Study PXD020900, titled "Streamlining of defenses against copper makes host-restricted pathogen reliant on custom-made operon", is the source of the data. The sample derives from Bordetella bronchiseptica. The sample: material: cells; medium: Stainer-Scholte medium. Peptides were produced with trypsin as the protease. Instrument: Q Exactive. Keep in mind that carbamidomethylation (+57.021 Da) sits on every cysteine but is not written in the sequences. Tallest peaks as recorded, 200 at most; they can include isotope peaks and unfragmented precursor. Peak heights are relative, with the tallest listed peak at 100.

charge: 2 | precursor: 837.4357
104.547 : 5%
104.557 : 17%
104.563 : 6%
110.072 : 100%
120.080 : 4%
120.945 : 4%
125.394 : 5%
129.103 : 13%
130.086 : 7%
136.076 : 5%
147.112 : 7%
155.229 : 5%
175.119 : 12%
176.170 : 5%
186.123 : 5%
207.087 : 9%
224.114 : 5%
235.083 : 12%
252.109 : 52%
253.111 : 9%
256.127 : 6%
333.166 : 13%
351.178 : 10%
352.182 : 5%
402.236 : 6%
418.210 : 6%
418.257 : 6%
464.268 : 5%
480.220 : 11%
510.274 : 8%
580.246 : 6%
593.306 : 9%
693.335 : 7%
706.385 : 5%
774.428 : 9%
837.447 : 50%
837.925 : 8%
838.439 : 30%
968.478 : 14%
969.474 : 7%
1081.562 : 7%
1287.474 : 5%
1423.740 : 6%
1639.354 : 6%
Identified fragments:
147.112  y1
968.478  y9
1081.562  y10
252.109  b2
351.178  b3
480.220  b4
593.306  b5
706.385  b6
129.103  y1-H2O
130.086  y1-NH3
235.083  b2-NH3
333.166  b3-H2O
224.114  a2
110.072  imm. H
253.111  b2 isotope
352.182  b3 isotope
969.474  y9 isotope
Best candidate: HNVELIGANEHAIEK
Est. probability: 90%
Modifications: none | Molecular formula: C72H116N22O24 | Calculated mass: 1672.8533 Da | Share of listed intensity explained: 54% | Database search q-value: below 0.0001 | Protein match: Carbamoyl phosphate synthase large chain (carB, A0ABR4R870) | Position in protein: 111-125 | Species: Bordetella bronchiseptica | Neutral mass: 1672.857 Da